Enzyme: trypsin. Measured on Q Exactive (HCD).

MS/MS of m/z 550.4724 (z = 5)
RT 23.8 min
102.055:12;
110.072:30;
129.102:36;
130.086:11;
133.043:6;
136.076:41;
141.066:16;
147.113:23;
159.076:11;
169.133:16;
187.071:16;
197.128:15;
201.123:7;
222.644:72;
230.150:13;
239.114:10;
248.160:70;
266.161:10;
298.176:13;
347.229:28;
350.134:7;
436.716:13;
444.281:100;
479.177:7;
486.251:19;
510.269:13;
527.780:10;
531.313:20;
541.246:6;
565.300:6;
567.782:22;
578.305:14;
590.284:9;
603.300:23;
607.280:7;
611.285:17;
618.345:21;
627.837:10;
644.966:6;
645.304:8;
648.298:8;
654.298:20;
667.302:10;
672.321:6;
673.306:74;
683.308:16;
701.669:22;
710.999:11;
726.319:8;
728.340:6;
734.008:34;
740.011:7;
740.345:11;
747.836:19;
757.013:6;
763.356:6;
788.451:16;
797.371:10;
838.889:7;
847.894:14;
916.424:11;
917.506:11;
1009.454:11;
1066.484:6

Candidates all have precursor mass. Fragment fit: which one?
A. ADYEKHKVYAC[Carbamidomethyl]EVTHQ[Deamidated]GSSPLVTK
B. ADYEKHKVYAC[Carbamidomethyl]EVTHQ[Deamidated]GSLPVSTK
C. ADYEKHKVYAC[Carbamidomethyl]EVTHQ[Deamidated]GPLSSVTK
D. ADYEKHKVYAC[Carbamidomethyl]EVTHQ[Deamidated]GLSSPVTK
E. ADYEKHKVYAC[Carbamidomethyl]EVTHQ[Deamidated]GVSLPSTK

Candidate D. Totals of matched b and y ions: 25 for A, 27 for B, 25 for C, 29 for D and 24 for E.

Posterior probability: 0.99
Peaks accounted for:
ion	m/z
y4	444.281
b17(3+)	673.306
y4(2+)	222.644
y2	248.160
imm(Y)	136.076
y1-H2O	129.102
imm(H)	110.072
y3	347.229
b10(2+)	603.300
y1	147.113
b9(2+)	567.782
y6	618.345
b16(3+)	654.298
y5	531.313
b12(2+)	747.836
b8(2+)	486.251
b15(3+)	611.285
internal-PV-CO	169.133
b2	187.071
y8	788.451
internal-PV	197.128
y11(2+)	578.305
b14(2+)	847.894
b7(2+)	436.716
y2-H2O	230.150
internal-PVT	298.176
imm(E)	102.055
y1-NH3	130.086
b15(2+)	916.424
b18(3+)	710.999
a2	159.076
b17(2+)	1009.454
b19(3+) M+1	740.345
internal-TH	239.114
y5(2+)	266.161
b13(2+)	797.371
y12(2+)	627.837
y10(2+)	527.780
b6-H2O	726.319
internal-VT	201.123
b3	350.134
b4	479.177
b19(3+)	740.011
b14-H2O(2+)	838.889
imm(C(cam))	133.043